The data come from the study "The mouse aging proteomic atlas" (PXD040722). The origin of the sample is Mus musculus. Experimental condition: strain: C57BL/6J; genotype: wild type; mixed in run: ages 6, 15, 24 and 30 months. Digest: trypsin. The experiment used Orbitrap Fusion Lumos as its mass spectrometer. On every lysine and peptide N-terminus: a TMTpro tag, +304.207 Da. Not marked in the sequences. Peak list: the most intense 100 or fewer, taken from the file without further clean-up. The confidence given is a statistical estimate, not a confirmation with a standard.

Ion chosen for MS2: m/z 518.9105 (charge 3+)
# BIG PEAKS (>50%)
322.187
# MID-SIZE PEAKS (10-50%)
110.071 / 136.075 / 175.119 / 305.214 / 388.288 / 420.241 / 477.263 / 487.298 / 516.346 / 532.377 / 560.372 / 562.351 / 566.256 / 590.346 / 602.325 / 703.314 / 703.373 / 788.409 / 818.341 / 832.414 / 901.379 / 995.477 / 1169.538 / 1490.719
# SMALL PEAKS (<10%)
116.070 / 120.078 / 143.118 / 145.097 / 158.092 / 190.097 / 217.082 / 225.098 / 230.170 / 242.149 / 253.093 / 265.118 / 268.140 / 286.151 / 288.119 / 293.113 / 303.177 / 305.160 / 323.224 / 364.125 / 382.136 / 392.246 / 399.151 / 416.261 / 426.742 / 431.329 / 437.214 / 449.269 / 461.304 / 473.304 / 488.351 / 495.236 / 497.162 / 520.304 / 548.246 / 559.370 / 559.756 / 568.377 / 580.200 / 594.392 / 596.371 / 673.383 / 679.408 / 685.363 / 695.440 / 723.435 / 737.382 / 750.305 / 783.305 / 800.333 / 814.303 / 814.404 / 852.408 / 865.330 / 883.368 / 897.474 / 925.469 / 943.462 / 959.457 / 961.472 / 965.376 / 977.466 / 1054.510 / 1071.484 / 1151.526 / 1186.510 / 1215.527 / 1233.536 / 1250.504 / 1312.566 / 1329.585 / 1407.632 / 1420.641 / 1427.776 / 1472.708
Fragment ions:
175.12  y1
322.19  y2
437.21  y3
566.26  y4
703.31  y5
818.34  y6
965.38  y7
420.24  b1
477.26  b2
590.35  b3
737.38  b4
852.41  b5
495.24  b6(2+)
559.76  b7(2+)
1233.54  b8
158.09  y1-17
305.16  y2-17
548.25  y4-18
800.33  y6-18
901.38  y7-64
1071.48  y9-64
673.38  b4-64
788.41  b5-64
925.47  b6-64
1054.51  b7-64
1169.54  b8-64
1215.53  b8-18
392.25  a1
449.27  a2
562.35  a3
364.13  DHE-18 internal
382.14  DHE internal
497.16  DHED internal
110.07  immonium H
305.21  cleaved tag
Possible identities:
#1 N(+0.98)GLM(+15.99)DHEDFR (0.99)
Precursor error: -0.5 ppm
Intensity explained: 49%
Bond coverage: 9 of 9
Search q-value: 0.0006
Source protein: Alpha-actinin-2 (Actn2, Q9JI91)
Organism: Mus musculus
Measured neutral mass: 1553.710 Da
Order not shown by the fragments: none